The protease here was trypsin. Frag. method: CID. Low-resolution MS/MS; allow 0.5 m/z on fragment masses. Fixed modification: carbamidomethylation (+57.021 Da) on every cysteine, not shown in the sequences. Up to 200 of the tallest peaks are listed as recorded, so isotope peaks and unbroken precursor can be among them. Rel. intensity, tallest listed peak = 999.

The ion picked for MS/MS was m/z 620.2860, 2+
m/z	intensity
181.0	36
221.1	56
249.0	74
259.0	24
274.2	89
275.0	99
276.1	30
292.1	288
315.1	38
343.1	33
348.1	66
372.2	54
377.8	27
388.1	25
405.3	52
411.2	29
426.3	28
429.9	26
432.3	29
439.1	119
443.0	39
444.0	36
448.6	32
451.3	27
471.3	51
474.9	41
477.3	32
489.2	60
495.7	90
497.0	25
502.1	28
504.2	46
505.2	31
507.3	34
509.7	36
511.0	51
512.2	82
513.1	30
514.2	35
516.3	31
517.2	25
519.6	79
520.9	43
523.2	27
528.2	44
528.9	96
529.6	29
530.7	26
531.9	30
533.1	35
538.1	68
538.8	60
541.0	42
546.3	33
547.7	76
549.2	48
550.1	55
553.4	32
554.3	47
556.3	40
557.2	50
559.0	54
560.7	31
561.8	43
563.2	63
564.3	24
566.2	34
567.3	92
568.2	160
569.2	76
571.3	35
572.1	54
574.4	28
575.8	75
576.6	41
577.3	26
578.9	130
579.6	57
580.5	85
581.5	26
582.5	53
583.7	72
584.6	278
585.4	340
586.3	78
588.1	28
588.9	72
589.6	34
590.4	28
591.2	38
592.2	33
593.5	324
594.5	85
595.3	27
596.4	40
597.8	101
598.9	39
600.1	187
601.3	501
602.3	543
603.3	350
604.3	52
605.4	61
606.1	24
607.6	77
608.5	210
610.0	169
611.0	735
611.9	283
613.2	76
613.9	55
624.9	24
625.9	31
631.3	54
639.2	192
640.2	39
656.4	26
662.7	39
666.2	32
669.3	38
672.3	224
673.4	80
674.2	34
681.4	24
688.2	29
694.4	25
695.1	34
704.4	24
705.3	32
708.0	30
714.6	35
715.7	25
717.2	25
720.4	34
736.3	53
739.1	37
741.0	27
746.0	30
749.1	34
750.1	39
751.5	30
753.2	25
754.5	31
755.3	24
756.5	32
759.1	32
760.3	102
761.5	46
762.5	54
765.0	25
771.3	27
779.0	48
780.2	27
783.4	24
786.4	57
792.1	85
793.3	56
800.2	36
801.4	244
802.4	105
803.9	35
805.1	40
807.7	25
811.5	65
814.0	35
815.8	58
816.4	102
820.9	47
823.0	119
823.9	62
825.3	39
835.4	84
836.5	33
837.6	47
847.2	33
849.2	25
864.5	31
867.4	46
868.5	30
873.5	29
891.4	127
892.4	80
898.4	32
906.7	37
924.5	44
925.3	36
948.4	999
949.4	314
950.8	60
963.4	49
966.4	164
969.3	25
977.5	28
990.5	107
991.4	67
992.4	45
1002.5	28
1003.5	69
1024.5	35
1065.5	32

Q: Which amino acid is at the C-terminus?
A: Arginine, R.

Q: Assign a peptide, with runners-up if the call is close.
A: YQFEAPDDVR - confident, 99%

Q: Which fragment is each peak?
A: 948.4 y8 | 611.0 parent-H2O 2+ | 601.3 y5 | 949.4 y8 isotope | 292.1 b2 | 801.4 y7 | 672.3 y6 | 639.2 b5 | 966.4 b8 | 568.2 b4 | 439.1 b3 | 802.4 y7 isotope | 274.2 y2 | 673.4 y6 isotope | 569.2 b4 isotope | 504.2 y4 | 640.2 b5 isotope | 1065.5 b9 | 411.2 a3

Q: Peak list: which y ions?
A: y2, y4, y5, y6, y7 and y8.

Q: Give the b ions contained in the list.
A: b2, b3, b4, b5, b8 and b9.